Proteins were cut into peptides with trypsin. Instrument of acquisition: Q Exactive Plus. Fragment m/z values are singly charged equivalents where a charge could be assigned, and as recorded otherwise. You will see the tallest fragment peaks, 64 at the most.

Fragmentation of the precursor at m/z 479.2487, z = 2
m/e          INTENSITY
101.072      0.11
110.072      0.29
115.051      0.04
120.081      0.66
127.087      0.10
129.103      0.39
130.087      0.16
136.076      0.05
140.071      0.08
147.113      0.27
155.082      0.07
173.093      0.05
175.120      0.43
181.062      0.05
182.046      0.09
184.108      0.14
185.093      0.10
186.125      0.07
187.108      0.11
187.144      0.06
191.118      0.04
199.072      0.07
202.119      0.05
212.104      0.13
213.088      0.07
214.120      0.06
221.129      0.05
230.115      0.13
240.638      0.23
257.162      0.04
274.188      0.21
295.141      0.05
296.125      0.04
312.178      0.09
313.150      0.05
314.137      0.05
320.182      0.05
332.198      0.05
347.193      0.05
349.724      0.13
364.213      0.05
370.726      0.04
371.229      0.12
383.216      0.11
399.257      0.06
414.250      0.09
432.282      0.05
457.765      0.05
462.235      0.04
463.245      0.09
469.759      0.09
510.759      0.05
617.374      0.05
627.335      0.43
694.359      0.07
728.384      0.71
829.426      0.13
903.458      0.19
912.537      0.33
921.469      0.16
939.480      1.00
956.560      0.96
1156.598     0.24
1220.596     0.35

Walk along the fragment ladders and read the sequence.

The precursor's neutral mass is 956.483 Da, given m/z 479.2487 and charge 2+.

The y ions, taken from the C-terminus, build up from water plus a proton (19.018):
y1 175.120: +156.102 = R
y2 312.178: +137.058 = H
y3 383.216: +71.038 = A
y5 627.335: +244.119 = perhaps F + P, or L/I + M (order unknown)
y6 728.384: +101.049 = T
y7 829.426: +101.042 = T
Subtract the last y ion from the whole peptide (MH+): 128.06 = Q

These steps get as far as QTT[gap 244.119]AHR, leaving the gaps open.

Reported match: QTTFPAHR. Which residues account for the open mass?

Gap 244.119 -> FP (244.121)
Whole peptide: calculated 956.483 Da, measured 956.483.

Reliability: near certain
Assigned peaks: y6 at 728.384, imm F at 120.081, y5 at 627.335, y1 at 175.120, imm H at 110.072, y4^2 at 240.638, b2 at 230.115, b2-H2O at 212.104, y7 at 829.426, a1 at 101.072, y3 at 383.216, y4-NH3 at 463.245, y2 at 312.178, b2-NH3 at 213.088, b3-H2O at 313.150, b3-NH3 at 314.137, a2 at 202.119